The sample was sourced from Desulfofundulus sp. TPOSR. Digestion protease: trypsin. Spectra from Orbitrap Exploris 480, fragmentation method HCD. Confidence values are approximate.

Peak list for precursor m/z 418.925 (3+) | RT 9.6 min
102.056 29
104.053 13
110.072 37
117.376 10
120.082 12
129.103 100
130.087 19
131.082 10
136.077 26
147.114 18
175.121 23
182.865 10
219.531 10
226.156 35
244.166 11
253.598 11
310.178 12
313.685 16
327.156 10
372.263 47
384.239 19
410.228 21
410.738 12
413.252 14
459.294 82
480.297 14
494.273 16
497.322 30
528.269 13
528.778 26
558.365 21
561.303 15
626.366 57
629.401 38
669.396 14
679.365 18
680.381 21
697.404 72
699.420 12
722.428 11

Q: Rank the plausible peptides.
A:
- QRVLEAVSPKK (0.99)

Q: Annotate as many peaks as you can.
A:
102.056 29 E immonium
104.053 13 n/a
110.072 37 n/a
117.376 10 n/a
120.082 12 n/a
129.103 100 y(1)-H2O
130.087 19 y(1)-NH3
131.082 10 n/a
136.077 26 n/a
147.114 18 y(1)
175.121 23 n/a
182.865 10 n/a
219.531 10 n/a
226.156 35 int PK
244.166 11 n/a
253.598 11 n/a
310.178 12 n/a
313.685 16 b(5)(2+)
327.156 10 n/a
372.263 47 y(3)
384.239 19 b(3)
410.228 21 n/a
410.738 12 n/a
413.252 14 precursor-NH3(3+)
459.294 82 y(4)
480.297 14 b(4)-NH3
494.273 16 n/a
497.322 30 b(4)
528.269 13 n/a
528.778 26 n/a
558.365 21 y(5)
561.303 15 n/a
626.366 57 b(5)
629.401 38 y(6)
669.396 14 n/a
679.365 18 n/a
680.381 21 b(6)-NH3
697.404 72 b(6)
699.420 12 n/a
722.428 11 n/a

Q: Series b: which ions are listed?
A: b3, b4, b5 and b6.

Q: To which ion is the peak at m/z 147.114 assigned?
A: The signal at m/z 147.114 is annotated y(1): the last residue (K), charge 1+.

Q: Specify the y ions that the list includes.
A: y1, y3, y4, y5 and y6.